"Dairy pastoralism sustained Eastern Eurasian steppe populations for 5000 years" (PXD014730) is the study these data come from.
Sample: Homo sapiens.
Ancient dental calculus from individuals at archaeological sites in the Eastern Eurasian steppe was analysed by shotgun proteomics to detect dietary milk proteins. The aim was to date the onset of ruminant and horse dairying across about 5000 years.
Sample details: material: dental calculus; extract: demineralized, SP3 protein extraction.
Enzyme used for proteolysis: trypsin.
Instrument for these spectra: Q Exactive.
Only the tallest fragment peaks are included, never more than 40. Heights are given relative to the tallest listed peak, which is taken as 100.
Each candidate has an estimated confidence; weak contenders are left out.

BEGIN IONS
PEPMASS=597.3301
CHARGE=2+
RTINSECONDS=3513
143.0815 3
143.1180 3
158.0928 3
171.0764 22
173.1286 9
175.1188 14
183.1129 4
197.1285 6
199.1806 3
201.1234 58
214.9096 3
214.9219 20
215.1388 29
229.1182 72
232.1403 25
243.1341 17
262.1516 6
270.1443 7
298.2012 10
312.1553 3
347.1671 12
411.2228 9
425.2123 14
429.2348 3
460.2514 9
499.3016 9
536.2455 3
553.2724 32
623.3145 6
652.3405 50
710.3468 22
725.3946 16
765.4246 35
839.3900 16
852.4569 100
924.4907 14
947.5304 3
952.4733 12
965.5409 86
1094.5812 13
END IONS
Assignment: VQ[Deamidated]ISLVQYSR
Chance of being right: 0.99
Modified residues: deamidation on Q2
Intensity explained: 70%
Bond coverage: 9 of 9
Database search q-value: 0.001
Source protein: Collagen alpha-1(XII) chain (COL12A1, Q99715)
Order not fixed by the main ion series: none
Assigned peaks:
158.0928  y1-NH3
175.1188  y1
201.1234  a2
215.1388  internal-Q[Deamidated]I-CO
229.1182  b2
243.1341  internal-Q[Deamidated]I
262.1516  y2
411.2228  b4-H2O
425.2123  y3
429.2348  b4
536.2455  y4-NH3
553.2724  y4
652.3405  y5
765.4246  y6
852.4569  y7
947.5304  y8-H2O
965.5409  y8
1094.5812  y9